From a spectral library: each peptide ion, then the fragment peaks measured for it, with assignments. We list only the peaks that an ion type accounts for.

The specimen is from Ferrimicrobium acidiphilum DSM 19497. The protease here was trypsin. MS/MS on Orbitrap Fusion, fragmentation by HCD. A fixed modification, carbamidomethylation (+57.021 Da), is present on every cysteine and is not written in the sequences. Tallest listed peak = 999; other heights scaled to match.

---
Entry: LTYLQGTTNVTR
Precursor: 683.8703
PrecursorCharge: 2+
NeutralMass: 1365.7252
peak_list:
  136.075: 295  # immonium Y
  175.118: 39  # y1
  187.144: 84  # a2
  197.128: 46  # b2-H2O
  215.138: 93  # b2
  237.123: 39  # internal-TY-CO
  242.150: 37  # internal-LQ
  249.159: 137  # internal-YL-CO
  265.118: 51  # internal-TY
  276.166: 56  # y2
  277.154: 79  # internal-YL
  360.192: 394  # b3-H2O
  375.235: 20  # y3
  378.202: 133  # b3
  405.213: 40  # internal-YLQ
  429.725: 87  # y8-H2O^2+
  438.730: 47  # y8^2+
  463.292: 60  # a4
  489.277: 38  # y4
  491.286: 48  # b4
  495.273: 31  # y9^2+
  590.327: 104  # y5
  691.374: 127  # y6
  730.386: 64  # y7-H2O
  748.395: 999  # y7
  858.444: 93  # y8-H2O
  859.428: 189  # y8-NH3
  876.453: 984  # y8
  972.514: 33  # y9-NH3
  989.537: 492  # y9
  1135.570: 21  # y10-NH3
  1152.600: 275  # y10
  1253.648: 43  # y11
Conf.: almost certain, 99%

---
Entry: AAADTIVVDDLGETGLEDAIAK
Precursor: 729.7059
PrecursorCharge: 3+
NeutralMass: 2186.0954
peak_list:
  218.150: 155  # y2
  329.147: 187  # b4
  330.130: 138  # internal-VDD
  402.271: 113  # y4
  430.194: 195  # b5
  443.214: 99  # internal-VDDL
  459.251: 154  # y9^2+
  517.297: 191  # y5
  525.268: 276  # b6-H2O
  543.280: 405  # b6
  624.335: 133  # b7-H2O
  642.349: 377  # b7
  646.343: 535  # y6
  723.401: 107  # b8-H2O
  741.419: 129  # b8
  759.425: 329  # y7
  764.379: 107  # y15-H2O^2+
  816.449: 999  # y8
  917.497: 739  # y9
  971.474: 258  # b10
  1046.539: 228  # y10
  1085.554: 222  # y11-H2O
  1103.562: 914  # y11
  1428.683: 98  # b15
  1446.705: 95  # y14
Conf.: almost certain, 99%

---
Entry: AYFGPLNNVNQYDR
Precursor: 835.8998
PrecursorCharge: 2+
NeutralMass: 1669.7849
peak_list:
  175.119: 106  # y1
  207.113: 290  # a2
  235.107: 319  # b2
  290.145: 90  # y2
  382.176: 76  # b3
  415.233: 58  # internal-FGPL
  439.197: 140  # b4
  453.209: 140  # y3
  581.267: 135  # y4
  608.293: 121  # y10-NH3^2+
  616.805: 876  # y10^2+
  636.805: 125  # y11-NH3^2+
  645.316: 686  # y11^2+
  649.330: 61  # b6
  695.312: 651  # y5
  710.336: 172  # y12-NH3^2+
  718.851: 850  # y12^2+
  794.380: 337  # y6
  800.383: 108  # y13^2+
  827.391: 117  # parent-NH3^2+
  908.423: 526  # y7
  1022.465: 837  # y8
  1135.555: 195  # y9
  1215.573: 86  # y10-NH3
  1232.600: 950  # y10
  1272.593: 60  # y11-NH3
  1289.622: 999  # y11
  1436.692: 300  # y12
Conf.: almost certain, 99%

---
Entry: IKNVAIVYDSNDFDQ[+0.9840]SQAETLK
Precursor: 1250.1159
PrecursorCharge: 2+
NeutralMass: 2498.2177
peak_list:
  214.119: 172  # internal-NV
  285.156: 250  # internal-NVA
  356.229: 235  # b3
  398.241: 339  # internal-NVAI
  455.298: 180  # b4
  490.292: 174  # y4
  526.336: 425  # b5
  639.421: 601  # b6
  689.383: 194  # y6
  738.489: 818  # b7
  776.422: 203  # y7
  901.558: 252  # b8
  905.470: 289  # y8
  1016.563: 219  # b9
  1241.611: 321  # parent-NH3^2+
  1282.577: 166  # y11
  1396.616: 305  # y12
  1483.666: 459  # y13
  1598.672: 643  # y14
  1761.752: 999  # y15
  1860.818: 978  # y16
  1973.888: 586  # y17
Conf.: highly likely, 95%